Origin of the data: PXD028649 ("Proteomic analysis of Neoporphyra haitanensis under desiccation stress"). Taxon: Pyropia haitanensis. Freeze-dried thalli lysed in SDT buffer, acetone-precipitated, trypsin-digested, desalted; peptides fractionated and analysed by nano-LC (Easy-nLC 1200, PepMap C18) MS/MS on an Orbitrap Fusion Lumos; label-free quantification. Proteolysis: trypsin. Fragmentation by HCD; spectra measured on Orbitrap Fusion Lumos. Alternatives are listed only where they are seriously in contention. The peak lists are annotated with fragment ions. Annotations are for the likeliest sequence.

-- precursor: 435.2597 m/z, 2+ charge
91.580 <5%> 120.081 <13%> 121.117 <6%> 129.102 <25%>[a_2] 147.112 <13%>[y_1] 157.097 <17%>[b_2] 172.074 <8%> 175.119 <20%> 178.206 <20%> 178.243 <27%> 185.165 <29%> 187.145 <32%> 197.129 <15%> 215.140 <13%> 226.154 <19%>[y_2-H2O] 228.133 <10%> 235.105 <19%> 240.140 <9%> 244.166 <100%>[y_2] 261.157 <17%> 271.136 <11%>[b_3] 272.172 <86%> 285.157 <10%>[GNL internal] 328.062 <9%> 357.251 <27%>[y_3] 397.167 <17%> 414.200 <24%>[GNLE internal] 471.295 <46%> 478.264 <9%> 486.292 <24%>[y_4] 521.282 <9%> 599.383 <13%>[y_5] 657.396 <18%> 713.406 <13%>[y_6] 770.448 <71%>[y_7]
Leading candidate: VGNLELPK (0.99)
Modifications: none
Elemental formula: C39H68N10O12
Theoretical neutral mass: 868.5018 Da
Share of listed intensity explained: 46%
Bonds covered: 7 of 7
Protein: Uncharacterized protein (I4F81_004242, A0ACC3BUE2)
Precursor neutral mass: 868.505 Da